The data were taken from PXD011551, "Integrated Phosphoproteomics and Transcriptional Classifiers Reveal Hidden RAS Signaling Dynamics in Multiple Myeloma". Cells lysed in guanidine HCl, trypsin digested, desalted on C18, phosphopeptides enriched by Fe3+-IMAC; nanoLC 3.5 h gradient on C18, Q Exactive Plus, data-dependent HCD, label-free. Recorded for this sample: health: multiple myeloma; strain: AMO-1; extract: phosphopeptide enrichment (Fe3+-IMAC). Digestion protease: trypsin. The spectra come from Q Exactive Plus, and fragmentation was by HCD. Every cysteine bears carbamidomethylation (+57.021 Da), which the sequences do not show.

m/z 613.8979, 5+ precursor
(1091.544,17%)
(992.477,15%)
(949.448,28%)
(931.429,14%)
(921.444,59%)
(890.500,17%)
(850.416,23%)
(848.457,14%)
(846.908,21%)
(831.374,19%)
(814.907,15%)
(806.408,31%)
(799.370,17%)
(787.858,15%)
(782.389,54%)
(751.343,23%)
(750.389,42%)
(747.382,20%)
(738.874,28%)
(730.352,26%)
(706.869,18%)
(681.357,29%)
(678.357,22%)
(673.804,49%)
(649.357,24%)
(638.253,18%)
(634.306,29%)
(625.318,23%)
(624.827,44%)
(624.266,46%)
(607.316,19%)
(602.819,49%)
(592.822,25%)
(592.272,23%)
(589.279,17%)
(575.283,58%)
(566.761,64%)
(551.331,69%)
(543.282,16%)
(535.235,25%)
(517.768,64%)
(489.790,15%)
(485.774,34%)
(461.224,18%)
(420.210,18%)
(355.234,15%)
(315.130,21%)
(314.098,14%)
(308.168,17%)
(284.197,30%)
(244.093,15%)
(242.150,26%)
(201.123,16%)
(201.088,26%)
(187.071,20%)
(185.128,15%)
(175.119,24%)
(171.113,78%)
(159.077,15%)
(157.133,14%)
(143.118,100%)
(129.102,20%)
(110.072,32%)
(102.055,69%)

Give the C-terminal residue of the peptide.
Arginine, R.

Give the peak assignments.
102.055: imm(E), 110.072: imm(H), 143.118: a2, 157.133: internal IA-CO, 159.077: internal GE-CO, 171.113: b2, 175.119: y1, 185.128: internal IA, 187.071: internal GE, 201.088: internal EA, 242.150: internal GIA, 244.093: internal QD, 284.197: b3, 308.168: y5 2+, 315.130: internal AQD, 355.234: b4, 517.768: y9-H3PO4 2+, 551.331: y5-CH4SO, 566.761: y9 2+, 575.283: y10-H3PO4 2+, 592.272: y10-CH4SO 2+, 602.819: b12 2+, 624.266: y10 2+, 673.804: y11 2+, 681.357: y12-H3PO4 2+, 730.352: y12 2+, 738.874: y13-H3PO4 2+, 782.389: y14-H3PO4 2+, 787.858: y13 2+, 831.374: y14 2+, 846.908: y15-H3PO4 2+, 890.500: b9, 931.429: y16 2+

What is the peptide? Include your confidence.
LGIAVIHGEAQDAESDLVDGRHS[Phospho]PPM[Oxidation]VR (very high, 99%)

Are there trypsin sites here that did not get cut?
1 skipped, after R21.

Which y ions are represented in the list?
y1, y5, y9, y10, y11, y12, y13, y14 and y16.

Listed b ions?
b2, b3, b4, b9 and b12.

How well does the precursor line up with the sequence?
Expected m/z 613.8960; deviation +3.1 ppm.